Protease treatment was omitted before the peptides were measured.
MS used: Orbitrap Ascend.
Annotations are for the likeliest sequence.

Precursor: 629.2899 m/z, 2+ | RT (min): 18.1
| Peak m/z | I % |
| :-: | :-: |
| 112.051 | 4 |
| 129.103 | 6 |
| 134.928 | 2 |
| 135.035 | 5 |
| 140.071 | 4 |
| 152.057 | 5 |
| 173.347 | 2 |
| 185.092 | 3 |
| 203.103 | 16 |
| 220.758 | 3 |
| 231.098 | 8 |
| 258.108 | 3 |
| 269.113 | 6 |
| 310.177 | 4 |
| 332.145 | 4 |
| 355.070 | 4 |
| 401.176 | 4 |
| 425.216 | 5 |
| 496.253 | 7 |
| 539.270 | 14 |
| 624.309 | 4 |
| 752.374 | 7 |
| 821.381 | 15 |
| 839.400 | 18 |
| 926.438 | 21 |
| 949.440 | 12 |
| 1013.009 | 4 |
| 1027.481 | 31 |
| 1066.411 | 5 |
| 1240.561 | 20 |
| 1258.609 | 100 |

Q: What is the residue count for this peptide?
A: Residue count: 11.

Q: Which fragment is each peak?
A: 269.113: y2, 425.216: y3, 496.253: y4, 624.309: y5, 752.374: y6, 839.400: y7, 926.438: y8, 1027.481: y9, 231.098: b2, 332.145: b3, 821.381: y7-H2O, 203.103: a2

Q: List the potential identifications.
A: TETSSQQARSY
ID confidence: confident, 99%

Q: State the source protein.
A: SH2 domain-containing protein 3C (SH2D3C, Q8N5H7), residues 511 to 521.

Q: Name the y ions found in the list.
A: y2, y3, y4, y5, y6, y7, y8 and y9.